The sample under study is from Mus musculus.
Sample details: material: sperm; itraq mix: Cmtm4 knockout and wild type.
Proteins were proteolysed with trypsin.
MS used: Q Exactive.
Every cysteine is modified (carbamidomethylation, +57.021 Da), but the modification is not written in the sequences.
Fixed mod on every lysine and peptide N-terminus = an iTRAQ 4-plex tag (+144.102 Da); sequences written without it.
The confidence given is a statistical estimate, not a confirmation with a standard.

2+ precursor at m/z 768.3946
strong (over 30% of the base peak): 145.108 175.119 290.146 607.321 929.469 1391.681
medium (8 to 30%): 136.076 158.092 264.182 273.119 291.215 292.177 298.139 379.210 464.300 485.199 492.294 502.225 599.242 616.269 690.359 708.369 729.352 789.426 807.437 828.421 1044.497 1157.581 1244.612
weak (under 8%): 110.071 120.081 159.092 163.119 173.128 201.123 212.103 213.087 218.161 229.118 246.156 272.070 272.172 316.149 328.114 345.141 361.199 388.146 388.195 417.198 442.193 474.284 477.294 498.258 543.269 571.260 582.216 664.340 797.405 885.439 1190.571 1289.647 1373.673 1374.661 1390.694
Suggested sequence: FSLDTVINPDDR
How sure: 99%
PTMs: only the fixed ones | Formula: C64[13C]3H106N17[15N]O23 | Monoisotopic mass: 1534.7749 Da | Error: -0.2 ppm | Protein: Iron-sulfur cluster assembly 2 homolog, mitochondrial (Isca2, Q9DCB8) | Precursor neutral mass: 1534.775 Da
Fragment annotation:
  175.119 y1
  290.146 y2
  502.225 y4
  616.269 y5
  729.352 y6
  828.421 y7
  929.469 y8
  1044.497 y9
  1157.581 y10
  1244.612 y11
  292.177 b1
  379.210 b2
  492.294 b3
  607.321 b4
  708.369 b5
  807.437 b6
  158.092 y1-NH3
  273.119 y2-NH3
  388.146 y3-NH3
  485.199 y4-NH3
  599.242 y5-NH3
  361.199 b2-H2O
  474.284 b3-H2O
  690.359 b5-H2O
  789.426 b6-H2O
  264.182 a1
  464.300 a3
  173.128 internal SL-CO
  201.123 internal SL
  212.103 internal NP
  213.087 internal PD
  229.118 internal LD
  298.139 internal SLD-H2O
  316.149 internal SLD
  328.114 internal PDD
  417.198 internal SLDT
  120.081 immonium F
  145.108 cleaved tag